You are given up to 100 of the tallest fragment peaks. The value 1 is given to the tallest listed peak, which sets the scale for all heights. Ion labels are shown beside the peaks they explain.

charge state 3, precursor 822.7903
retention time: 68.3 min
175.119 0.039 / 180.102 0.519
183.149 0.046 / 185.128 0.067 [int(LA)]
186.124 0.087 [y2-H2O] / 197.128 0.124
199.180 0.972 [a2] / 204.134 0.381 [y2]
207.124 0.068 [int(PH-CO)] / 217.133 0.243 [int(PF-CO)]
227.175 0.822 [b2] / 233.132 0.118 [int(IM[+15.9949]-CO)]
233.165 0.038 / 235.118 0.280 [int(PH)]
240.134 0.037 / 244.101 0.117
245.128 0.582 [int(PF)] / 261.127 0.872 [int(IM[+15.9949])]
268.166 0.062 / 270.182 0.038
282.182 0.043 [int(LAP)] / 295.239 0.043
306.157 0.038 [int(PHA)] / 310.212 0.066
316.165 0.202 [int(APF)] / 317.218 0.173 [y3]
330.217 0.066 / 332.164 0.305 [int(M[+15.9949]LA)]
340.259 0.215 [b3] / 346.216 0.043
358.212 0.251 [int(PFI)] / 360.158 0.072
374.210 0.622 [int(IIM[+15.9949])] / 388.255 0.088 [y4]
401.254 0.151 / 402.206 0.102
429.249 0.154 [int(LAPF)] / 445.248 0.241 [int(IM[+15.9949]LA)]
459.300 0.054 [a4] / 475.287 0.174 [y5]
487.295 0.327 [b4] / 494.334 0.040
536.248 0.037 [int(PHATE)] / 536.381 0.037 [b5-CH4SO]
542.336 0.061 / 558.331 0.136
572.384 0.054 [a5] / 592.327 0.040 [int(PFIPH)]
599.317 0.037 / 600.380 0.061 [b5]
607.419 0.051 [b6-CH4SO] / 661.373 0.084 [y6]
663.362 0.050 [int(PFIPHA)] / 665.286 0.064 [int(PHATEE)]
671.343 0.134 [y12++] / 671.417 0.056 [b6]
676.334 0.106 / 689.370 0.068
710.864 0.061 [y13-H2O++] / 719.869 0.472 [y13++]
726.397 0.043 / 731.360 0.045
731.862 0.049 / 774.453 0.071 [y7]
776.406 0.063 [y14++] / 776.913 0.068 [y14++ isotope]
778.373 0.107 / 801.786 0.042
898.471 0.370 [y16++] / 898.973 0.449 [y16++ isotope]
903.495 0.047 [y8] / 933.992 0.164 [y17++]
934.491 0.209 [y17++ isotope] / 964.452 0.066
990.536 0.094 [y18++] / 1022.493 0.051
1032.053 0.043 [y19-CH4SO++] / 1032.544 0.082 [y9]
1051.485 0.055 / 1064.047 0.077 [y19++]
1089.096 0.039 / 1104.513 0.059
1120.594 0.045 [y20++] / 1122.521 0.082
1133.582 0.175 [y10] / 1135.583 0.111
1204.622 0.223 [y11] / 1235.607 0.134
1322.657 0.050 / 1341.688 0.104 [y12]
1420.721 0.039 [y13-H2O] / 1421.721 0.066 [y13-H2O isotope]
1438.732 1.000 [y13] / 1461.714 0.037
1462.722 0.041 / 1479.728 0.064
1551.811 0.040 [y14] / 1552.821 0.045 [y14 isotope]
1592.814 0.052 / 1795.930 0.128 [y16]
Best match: LIIM[+15.9949]LAPFIPHATEELWSAIGK
Conf.: 0.99
Modified residues: oxidation on M4
Precursor mass error: +4.0 ppm
Explained intensity: 80%
Bonds covered: 18 of 21
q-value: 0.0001
Protein match: Leucine--tRNA ligase (leuS, A3DEU0)
Location: 722-743
Order not shown by the fragments: P7-F8, G21-K22

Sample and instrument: Experimental condition: organism: SEM1b microbial consortium (Ruminiclostridium thermocellum, Coprothermobacter proteolyticus, Methanothermobacter thermautotrophicus and others); material: cells from culture; medium: spruce cellulose medium; time: 23 h. Protein cleavage by trypsin. Data were collected with HCD fragmentation on Q Exactive.